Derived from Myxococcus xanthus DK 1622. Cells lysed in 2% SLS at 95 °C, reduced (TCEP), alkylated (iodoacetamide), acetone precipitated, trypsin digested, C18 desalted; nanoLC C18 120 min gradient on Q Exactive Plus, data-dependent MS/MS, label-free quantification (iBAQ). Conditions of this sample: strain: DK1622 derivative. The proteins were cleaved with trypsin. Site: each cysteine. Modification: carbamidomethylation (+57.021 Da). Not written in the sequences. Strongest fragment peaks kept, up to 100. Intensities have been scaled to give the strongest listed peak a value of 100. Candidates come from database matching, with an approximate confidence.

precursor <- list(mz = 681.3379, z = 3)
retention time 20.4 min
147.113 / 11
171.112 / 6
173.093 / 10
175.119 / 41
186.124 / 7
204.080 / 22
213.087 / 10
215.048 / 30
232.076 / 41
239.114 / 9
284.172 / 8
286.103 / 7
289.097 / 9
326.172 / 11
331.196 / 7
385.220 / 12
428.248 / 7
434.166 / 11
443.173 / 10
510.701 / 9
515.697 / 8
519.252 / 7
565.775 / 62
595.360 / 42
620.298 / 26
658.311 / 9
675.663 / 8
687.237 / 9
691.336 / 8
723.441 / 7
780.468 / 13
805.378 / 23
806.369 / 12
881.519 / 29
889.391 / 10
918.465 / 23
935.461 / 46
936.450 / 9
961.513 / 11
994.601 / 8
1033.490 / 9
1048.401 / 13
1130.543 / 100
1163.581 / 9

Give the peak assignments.
147.113 (y(1)+ +K); 284.172 (y(2)+ +H); 385.220 (y(3)+ +T); 595.360 (y(5)+ +PL); 723.441 (y(6)+ +K); 780.468 (y(7)+ +G); 881.519 (y(8)+ +T); 994.601 (y(9)+ +I); 289.097 (b(2)+ +CQ); 687.237 (b(5)+ +THC); 443.173 (b(7)++ +PT); 1048.401 (b(8)+ +Y); 434.166 (b(7)-H2O++); 515.697 (b(8)-H2O++); 675.663 (prec-NH3+++)

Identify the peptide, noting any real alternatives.
CQTHCPTYITGKPLTHK
ID confidence: confident